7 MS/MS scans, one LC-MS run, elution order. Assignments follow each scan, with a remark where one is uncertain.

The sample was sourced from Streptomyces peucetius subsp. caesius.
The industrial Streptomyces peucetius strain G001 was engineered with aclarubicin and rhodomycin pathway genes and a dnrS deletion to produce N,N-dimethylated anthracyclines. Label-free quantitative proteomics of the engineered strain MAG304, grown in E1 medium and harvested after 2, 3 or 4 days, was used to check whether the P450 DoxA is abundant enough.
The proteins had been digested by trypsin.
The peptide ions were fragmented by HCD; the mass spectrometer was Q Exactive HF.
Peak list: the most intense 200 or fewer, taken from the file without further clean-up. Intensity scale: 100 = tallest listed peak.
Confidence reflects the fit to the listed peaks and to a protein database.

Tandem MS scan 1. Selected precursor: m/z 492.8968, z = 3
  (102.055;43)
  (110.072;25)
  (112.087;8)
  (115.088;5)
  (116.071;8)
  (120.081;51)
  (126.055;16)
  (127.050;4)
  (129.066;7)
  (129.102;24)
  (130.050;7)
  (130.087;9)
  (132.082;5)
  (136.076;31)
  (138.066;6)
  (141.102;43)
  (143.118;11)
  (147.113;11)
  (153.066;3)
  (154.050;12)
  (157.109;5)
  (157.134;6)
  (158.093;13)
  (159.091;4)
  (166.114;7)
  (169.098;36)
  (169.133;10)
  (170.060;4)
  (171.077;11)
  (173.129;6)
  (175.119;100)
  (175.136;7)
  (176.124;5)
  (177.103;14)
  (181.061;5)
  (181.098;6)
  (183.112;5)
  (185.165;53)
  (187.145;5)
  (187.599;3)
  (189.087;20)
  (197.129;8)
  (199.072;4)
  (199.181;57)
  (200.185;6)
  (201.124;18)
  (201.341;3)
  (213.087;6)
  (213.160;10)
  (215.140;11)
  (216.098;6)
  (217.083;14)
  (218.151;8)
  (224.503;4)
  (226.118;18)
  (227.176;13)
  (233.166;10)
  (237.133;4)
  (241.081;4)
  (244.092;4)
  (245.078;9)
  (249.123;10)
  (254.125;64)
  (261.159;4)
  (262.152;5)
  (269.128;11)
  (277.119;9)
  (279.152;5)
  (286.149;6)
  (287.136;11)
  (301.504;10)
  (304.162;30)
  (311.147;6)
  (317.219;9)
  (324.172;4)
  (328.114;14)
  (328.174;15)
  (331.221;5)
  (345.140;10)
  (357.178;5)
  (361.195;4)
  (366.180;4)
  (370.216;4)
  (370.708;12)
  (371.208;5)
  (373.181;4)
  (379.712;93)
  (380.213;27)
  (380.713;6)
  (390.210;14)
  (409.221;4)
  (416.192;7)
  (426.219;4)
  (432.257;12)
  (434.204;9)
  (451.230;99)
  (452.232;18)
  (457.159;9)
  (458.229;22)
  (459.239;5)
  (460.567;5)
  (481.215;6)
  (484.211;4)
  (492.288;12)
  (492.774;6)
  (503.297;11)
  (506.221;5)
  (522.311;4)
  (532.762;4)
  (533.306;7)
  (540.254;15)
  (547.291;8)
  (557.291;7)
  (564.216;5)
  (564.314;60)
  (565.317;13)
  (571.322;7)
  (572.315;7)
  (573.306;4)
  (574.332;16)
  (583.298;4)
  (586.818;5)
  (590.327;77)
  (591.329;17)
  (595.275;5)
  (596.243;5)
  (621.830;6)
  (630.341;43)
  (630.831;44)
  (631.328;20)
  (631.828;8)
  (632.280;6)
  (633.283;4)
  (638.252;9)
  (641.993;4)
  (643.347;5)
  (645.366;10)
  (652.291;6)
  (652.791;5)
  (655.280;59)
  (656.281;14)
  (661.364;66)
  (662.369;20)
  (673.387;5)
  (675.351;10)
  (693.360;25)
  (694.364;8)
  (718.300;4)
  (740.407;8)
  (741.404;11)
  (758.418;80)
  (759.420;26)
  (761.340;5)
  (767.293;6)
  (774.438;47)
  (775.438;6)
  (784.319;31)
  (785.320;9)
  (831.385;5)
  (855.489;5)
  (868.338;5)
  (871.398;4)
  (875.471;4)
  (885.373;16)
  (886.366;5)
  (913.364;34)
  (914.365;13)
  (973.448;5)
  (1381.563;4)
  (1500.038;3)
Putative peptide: (cam)-NRPDDEELFER (0.70)
Measured neutral mass: 1475.669 Da
Annotation: 102.055 = immonium E, 112.087 = immonium R-NH3, 120.081 = immonium F, 157.109 = y1-H2O, 158.093 = y1-NH3, 175.119 = y1, 176.124 = y1 isotope, 226.118 = y3++, 286.149 = y2-H2O, 287.136 = y2-NH3, 304.162 = y2, 311.147 = b2-NH3, 328.114 = PDD internal, 328.174 = b2, 434.204 = y3-NH3, 451.230 = y3, 452.232 = y3 isotope, 457.159 = PDDE internal, 540.254 = b4, 547.291 = y4-NH3, 564.314 = y4, 565.317 = y4 isotope, 638.252 = b5-NH3, 655.280 = b5, 656.281 = b5 isotope, 675.351 = y5-H2O, 693.360 = y5, 694.364 = y5 isotope, 767.293 = b6-NH3, 784.319 = b6, 785.320 = b6 isotope, 885.373 = a7, 913.364 = b7, 914.365 = b7 isotope

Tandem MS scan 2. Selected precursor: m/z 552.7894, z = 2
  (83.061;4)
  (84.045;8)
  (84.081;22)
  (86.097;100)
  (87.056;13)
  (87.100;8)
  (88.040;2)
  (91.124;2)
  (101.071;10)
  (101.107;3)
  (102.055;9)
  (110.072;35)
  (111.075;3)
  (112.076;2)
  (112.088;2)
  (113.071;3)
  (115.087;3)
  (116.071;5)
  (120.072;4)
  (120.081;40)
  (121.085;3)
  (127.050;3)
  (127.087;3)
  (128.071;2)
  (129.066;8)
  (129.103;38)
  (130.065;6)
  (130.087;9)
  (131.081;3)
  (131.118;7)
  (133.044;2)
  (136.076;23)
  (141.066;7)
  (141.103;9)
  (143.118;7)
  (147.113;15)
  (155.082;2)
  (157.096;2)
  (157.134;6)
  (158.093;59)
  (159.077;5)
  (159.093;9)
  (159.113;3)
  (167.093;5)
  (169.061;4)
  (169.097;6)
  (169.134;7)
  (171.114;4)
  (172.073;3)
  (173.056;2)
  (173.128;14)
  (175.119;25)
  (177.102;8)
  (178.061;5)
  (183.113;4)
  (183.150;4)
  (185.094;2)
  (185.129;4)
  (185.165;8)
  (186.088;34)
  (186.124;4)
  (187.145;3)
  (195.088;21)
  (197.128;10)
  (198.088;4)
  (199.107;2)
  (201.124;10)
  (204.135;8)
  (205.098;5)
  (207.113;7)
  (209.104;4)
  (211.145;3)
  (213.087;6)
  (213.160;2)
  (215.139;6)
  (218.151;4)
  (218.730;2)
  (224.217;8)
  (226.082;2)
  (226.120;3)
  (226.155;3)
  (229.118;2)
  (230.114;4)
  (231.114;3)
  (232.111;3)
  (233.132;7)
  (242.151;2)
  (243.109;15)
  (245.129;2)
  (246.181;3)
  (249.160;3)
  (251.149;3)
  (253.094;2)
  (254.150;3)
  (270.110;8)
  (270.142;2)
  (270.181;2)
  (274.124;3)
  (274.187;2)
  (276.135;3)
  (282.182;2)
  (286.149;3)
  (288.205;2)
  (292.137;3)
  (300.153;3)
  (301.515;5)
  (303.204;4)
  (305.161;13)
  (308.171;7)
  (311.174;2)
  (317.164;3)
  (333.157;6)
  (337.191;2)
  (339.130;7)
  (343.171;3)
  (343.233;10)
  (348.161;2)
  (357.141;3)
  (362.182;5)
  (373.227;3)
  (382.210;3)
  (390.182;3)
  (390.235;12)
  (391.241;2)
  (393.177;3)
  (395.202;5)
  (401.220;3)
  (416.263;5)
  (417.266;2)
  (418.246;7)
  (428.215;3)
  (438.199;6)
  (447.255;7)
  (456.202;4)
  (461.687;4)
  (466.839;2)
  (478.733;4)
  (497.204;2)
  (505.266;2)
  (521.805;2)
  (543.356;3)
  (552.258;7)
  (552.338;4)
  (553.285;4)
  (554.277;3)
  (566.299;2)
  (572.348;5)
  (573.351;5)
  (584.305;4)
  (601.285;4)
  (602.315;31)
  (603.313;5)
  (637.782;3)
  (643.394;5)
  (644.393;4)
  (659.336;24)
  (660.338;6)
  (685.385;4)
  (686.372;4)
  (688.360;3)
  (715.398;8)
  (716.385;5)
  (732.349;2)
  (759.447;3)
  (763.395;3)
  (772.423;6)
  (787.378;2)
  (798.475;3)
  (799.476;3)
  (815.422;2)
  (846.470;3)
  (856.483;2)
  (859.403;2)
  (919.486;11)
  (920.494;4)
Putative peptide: no reliable match
Measured neutral mass: 1103.564 Da

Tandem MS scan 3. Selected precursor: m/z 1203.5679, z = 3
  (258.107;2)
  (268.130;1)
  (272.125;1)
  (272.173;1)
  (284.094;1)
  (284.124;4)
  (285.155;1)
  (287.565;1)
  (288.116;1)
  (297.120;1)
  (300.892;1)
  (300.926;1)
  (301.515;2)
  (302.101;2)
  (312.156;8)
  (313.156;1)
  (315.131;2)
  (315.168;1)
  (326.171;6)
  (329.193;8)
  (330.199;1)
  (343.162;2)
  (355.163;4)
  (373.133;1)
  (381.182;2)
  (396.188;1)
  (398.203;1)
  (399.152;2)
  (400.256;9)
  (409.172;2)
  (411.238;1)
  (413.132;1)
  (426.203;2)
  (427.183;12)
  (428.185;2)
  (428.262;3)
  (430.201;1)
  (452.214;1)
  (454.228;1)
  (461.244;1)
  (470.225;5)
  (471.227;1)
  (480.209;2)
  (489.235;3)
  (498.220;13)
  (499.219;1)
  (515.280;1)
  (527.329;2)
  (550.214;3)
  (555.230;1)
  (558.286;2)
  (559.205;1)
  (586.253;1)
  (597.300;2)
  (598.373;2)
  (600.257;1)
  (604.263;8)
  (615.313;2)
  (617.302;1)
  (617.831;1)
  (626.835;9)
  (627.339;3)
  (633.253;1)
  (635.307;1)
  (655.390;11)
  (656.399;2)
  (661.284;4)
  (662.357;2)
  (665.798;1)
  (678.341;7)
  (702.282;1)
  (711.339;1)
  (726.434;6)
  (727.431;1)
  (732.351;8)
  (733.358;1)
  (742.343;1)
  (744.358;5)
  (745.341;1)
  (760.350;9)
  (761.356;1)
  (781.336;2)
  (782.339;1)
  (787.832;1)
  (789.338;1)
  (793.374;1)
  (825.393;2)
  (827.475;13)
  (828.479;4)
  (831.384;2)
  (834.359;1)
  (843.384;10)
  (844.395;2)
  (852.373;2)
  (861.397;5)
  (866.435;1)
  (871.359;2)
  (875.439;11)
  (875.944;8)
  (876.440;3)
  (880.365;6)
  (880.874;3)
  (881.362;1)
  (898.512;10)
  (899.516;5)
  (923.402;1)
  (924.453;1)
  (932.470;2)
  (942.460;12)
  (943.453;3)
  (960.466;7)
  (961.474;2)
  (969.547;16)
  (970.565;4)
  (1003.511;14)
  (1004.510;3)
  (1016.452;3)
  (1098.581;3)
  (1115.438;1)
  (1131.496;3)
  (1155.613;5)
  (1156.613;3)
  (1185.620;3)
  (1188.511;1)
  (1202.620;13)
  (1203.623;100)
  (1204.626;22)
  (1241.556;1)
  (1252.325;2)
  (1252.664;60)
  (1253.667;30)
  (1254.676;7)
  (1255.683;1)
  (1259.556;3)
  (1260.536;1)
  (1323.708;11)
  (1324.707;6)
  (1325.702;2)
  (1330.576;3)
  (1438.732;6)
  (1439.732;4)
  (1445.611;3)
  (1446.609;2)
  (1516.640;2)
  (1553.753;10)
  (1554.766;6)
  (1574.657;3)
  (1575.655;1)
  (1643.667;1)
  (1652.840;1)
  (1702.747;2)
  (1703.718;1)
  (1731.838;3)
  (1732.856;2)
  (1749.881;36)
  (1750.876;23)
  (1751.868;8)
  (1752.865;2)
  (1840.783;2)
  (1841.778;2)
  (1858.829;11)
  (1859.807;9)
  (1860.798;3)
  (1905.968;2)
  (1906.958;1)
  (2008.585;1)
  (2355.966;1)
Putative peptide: AAAESKGESGQDQADEQGVPVDDAPGEAATAGAVVGPR selected as M+1 (0.99)
Measured neutral mass: 3607.682 Da (M+1 peak)
Annotation: 258.107 = EQ internal, 272.125 = AAE internal, 272.173 = y2, 284.124 = DAP internal, 285.155 = QGV internal, 302.101 = DDA internal, 312.156 = PVD internal, 313.156 = PVD internal isotope, 315.131 = DQA internal, 315.168 = a4, 329.193 = y3, 330.199 = y3 isotope, 343.162 = b4, 355.163 = APGE internal, 373.133 = DEQ internal, 399.152 = DDAP internal, 411.238 = y4-NH3, 427.183 = PVDD internal, 428.185 = PVDD internal isotope, 428.262 = y4, 430.201 = b5, 498.220 = PVDDA internal, 499.219 = PVDDA internal isotope, 527.329 = y5, 558.286 = b6, 597.300 = b7-H2O, 598.373 = y6, 615.313 = b7, 617.831 = y14-H2O++, 626.835 = y14++, 627.339 = y14++ isotope, 655.390 = y7, 656.399 = y7 isotope, 662.357 = y15++, 665.798 = b14++, 726.434 = y8, 727.431 = y8 isotope, 744.358 = b8, 787.832 = b16++, 827.475 = y9, 828.479 = y9 isotope, 831.384 = b9, 866.435 = y19-H2O++, 871.359 = b18-H2O++, 875.439 = y19++, 875.944 = y19++ isotope, 876.440 = y19++ 2nd isotope, 880.365 = b18++, 880.874 = b18++ isotope, 898.512 = y10, 899.516 = y10 isotope, 969.547 = y11, 1016.452 = b11, 1098.581 = y12, 1131.496 = b12, 1155.613 = y13, 1156.613 = y13 isotope, 1241.556 = b13-H2O, 1252.664 = y14, 1253.667 = y14 isotope, 1254.676 = y14 2nd isotope, 1255.683 = y14 3rd isotope, 1259.556 = b13, 1323.708 = y15, 1324.707 = y15 isotope, 1325.702 = y15 2nd isotope, 1330.576 = b14, 1438.732 = y16, 1439.732 = y16 isotope, 1445.611 = b15, 1446.609 = b15 isotope, 1553.753 = y17, 1554.766 = y17 isotope, 1574.657 = b16, 1575.655 = b16 isotope, 1652.840 = y18, 1702.747 = b17, 1731.838 = y19-H2O, 1732.856 = y19-H2O isotope, 1749.881 = y19, 1750.876 = y19 isotope, 1751.868 = y19 2nd isotope, 1752.865 = y19 3rd isotope, 1840.783 = b19-H2O, 1841.778 = b19-H2O isotope, 1858.829 = b19, 1905.968 = y21, 1906.958 = y21 isotope

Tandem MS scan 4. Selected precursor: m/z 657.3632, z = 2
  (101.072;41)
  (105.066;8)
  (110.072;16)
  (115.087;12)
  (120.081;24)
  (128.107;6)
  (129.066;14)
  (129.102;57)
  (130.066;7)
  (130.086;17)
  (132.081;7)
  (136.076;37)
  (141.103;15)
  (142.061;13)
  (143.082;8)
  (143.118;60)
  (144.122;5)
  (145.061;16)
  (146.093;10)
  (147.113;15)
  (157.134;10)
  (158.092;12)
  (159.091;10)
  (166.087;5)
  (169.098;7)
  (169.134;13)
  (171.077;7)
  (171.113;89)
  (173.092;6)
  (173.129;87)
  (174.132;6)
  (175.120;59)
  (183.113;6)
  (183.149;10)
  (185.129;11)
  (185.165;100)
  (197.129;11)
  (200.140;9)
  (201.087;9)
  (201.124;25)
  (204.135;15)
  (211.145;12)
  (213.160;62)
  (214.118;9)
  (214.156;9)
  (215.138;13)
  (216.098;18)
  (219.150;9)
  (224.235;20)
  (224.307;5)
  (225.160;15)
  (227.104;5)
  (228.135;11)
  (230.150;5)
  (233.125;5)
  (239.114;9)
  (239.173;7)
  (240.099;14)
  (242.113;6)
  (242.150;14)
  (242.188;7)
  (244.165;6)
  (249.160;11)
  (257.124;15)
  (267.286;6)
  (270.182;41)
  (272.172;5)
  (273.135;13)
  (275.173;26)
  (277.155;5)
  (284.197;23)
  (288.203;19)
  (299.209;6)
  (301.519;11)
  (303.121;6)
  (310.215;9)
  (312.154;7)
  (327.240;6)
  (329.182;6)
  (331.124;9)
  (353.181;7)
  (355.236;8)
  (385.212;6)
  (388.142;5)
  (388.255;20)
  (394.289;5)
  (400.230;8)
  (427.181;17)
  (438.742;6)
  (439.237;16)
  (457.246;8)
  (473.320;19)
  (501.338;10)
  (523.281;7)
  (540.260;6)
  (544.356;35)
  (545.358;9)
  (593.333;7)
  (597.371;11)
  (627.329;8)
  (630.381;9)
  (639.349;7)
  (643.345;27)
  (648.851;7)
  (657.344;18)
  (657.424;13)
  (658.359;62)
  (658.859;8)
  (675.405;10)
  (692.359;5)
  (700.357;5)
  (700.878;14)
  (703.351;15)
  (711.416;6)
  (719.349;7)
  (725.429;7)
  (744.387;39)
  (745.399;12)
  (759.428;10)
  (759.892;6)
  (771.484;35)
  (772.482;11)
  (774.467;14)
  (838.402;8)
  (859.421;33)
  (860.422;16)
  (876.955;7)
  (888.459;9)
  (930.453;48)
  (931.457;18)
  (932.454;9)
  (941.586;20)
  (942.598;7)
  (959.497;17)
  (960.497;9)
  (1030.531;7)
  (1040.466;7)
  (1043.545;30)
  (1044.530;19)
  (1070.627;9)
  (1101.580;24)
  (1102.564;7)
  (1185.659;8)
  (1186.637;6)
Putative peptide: AVVLADTPEELR selected as M+1 (0.99)
Measured neutral mass: 1312.712 Da (M+1 peak)
Annotation: 143.118 = a2, 144.122 = a2 isotope, 158.092 = y1-NH3, 171.113 = b2, 175.120 = y1, 242.188 = a3, 270.182 = b3, 284.197 = VLA internal, 288.203 = y2, 643.345 = y5, 744.387 = y6, 859.421 = y7, 860.422 = y7 isotope, 930.453 = y8, 931.457 = y8 isotope, 932.454 = y8 2nd isotope, 1043.545 = y9

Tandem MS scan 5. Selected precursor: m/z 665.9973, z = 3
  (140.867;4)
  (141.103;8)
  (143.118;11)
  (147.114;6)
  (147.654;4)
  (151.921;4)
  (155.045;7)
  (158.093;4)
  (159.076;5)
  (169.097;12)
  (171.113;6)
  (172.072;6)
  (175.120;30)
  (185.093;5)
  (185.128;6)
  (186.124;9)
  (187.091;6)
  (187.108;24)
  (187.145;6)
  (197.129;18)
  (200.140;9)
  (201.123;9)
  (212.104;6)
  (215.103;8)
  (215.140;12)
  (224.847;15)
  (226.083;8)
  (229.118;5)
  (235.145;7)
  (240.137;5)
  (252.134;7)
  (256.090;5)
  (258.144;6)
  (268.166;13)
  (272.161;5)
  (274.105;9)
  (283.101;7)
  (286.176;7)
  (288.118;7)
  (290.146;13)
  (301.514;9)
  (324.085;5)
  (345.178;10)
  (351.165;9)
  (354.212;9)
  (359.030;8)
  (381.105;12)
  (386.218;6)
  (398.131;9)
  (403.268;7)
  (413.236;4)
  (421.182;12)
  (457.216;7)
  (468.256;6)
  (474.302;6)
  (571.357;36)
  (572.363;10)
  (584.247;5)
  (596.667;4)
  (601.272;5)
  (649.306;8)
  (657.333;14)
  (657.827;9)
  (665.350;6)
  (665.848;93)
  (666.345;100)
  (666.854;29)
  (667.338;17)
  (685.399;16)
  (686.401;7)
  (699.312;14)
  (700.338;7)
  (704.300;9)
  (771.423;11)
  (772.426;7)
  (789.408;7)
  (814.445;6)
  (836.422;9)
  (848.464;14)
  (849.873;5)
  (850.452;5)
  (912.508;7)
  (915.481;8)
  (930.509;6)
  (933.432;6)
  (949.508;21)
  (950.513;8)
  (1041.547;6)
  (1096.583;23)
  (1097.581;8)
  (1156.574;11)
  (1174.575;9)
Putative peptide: GNQDLGTDVFTYNPAK(cam)AK (0.70)
Measured neutral mass: 1994.970 Da
Annotation: 147.114 = y1, 155.045 = b2-NH3, 172.072 = b2, 200.140 = y2-H2O, 201.123 = y2-NH3, 272.161 = LGT internal, 274.105 = GTD internal, 283.101 = b3-NH3, 354.212 = PAK(cam) internal, 398.131 = b4-NH3, 403.268 = y3, 468.256 = NPAK(cam) internal, 474.302 = y4, 571.357 = y5, 572.363 = y5 isotope, 685.399 = y6, 686.401 = y6 isotope, 848.464 = y7, 949.508 = y8, 950.513 = y8 isotope, 1096.583 = y9, 1097.581 = y9 isotope

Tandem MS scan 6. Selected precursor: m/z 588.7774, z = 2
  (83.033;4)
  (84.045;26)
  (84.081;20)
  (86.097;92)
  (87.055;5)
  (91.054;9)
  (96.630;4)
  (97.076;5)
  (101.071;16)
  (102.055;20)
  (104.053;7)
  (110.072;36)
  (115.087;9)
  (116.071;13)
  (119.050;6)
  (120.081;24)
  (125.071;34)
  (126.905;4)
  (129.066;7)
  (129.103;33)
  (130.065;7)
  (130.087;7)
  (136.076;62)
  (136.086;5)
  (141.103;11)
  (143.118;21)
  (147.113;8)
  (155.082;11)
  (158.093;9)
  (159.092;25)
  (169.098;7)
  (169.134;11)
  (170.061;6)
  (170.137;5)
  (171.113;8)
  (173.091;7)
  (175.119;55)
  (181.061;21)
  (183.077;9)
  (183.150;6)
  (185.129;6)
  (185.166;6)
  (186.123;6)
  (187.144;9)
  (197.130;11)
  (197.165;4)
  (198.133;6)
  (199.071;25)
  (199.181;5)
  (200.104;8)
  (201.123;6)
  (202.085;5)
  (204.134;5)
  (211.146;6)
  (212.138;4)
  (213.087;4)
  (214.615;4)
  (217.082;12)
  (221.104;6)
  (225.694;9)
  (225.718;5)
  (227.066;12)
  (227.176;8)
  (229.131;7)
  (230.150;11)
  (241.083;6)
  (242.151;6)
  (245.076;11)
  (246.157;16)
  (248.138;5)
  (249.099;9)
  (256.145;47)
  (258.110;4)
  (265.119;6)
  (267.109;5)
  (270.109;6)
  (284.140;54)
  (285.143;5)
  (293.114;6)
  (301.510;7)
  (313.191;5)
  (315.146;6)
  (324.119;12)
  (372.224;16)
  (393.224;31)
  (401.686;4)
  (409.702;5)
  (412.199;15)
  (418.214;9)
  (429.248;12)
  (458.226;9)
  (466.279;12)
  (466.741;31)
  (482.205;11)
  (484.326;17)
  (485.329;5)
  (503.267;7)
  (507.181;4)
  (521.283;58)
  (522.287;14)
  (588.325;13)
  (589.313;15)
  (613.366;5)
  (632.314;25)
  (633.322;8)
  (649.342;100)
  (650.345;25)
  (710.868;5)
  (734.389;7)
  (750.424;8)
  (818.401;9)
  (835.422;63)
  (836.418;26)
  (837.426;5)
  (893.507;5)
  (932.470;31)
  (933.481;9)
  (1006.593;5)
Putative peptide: EDPWQQFAR (0.99)
Measured neutral mass: 1175.540 Da
Peptide ends: one end was not made by the enzyme
Annotation: 84.045 = immonium E-H2O, 101.071 = immonium Q, 102.055 = a1, 120.081 = immonium F, 158.093 = y1-NH3, 159.092 = immonium W, 175.119 = y1, 217.082 = a2, 227.066 = b2-H2O, 229.131 = y2-NH3, 245.076 = b2, 246.157 = y2, 324.119 = b3-H2O, 393.224 = y3, 409.702 = y6-NH3++, 412.199 = PWQ internal, 418.214 = y6++, 458.226 = y7-NH3++, 466.741 = y7++, 521.283 = y4, 522.287 = y4 isotope, 632.314 = y5-NH3, 633.322 = y5-NH3 isotope, 649.342 = y5, 650.345 = y5 isotope, 818.401 = y6-NH3, 835.422 = y6, 836.418 = y6 isotope, 837.426 = y6 2nd isotope, 932.470 = y7, 933.481 = y7 isotope

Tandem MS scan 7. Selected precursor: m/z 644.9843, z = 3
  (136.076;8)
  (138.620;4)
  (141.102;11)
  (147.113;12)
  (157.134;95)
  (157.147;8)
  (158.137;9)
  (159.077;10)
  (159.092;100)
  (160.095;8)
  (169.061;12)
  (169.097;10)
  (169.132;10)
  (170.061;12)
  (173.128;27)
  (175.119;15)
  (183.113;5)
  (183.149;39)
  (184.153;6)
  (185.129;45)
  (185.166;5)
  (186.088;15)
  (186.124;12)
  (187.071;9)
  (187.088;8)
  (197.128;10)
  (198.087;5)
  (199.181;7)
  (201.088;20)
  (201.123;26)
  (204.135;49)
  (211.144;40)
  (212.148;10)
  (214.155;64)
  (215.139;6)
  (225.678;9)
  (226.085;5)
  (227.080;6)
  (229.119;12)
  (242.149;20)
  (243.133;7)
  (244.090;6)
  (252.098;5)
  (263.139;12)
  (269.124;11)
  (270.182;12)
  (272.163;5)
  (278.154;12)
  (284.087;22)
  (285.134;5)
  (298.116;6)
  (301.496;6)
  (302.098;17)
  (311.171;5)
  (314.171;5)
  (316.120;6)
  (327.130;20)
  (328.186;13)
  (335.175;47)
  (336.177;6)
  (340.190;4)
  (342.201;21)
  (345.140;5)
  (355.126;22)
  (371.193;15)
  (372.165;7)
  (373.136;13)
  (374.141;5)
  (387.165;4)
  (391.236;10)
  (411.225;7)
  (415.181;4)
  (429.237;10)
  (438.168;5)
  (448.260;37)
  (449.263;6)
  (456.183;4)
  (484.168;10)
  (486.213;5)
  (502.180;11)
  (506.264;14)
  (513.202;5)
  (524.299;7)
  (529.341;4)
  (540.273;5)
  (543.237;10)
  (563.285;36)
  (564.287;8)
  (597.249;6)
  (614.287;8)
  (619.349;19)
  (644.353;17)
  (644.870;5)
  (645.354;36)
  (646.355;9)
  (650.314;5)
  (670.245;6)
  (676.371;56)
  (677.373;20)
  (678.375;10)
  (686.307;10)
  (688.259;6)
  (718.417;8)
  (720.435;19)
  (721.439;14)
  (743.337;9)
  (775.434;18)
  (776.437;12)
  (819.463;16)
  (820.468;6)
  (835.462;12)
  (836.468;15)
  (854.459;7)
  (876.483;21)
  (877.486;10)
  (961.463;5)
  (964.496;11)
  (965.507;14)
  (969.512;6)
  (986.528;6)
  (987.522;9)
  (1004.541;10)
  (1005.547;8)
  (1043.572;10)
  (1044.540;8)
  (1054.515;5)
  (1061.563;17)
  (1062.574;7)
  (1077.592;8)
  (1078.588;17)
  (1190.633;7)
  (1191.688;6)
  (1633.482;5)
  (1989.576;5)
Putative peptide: ALEGDAEWGQTVLDLMK(cam) (0.65) or ALEGDAEWGQTVLDLM(cam)K (0.10)
Measured neutral mass: 1931.931 Da
Annotation under the best match: 157.134 = a2, 158.137 = a2 isotope, 159.092 = immonium W, 160.095 = immonium W isotope, 185.129 = b2, 186.124 = y1-H2O, 204.135 = y1, 284.087 = EGD-H2O internal, 302.098 = EGD internal, 314.171 = b3, 328.186 = VLD internal, 335.175 = y2, 336.177 = y2 isotope, 342.201 = LDL internal, 371.193 = b4, 372.165 = WGQ internal, 373.136 = EGDA internal, 374.141 = EGDA internal isotope, 387.165 = AEW internal, 415.181 = LEGD internal, 429.237 = TVLD internal, 448.260 = y3, 449.263 = y3 isotope, 486.213 = b5, 563.285 = y4, 564.287 = y4 isotope, 676.371 = y5, 677.373 = y5 isotope, 678.375 = y5 2nd isotope, 686.307 = b7, 775.434 = y6, 776.437 = y6 isotope, 876.483 = y7, 877.486 = y7 isotope, 986.528 = y8-H2O, 987.522 = y8-NH3, 1004.541 = y8, 1005.547 = y8 isotope, 1043.572 = y9-H2O, 1044.540 = y9-NH3, 1061.563 = y9, 1062.574 = y9 isotope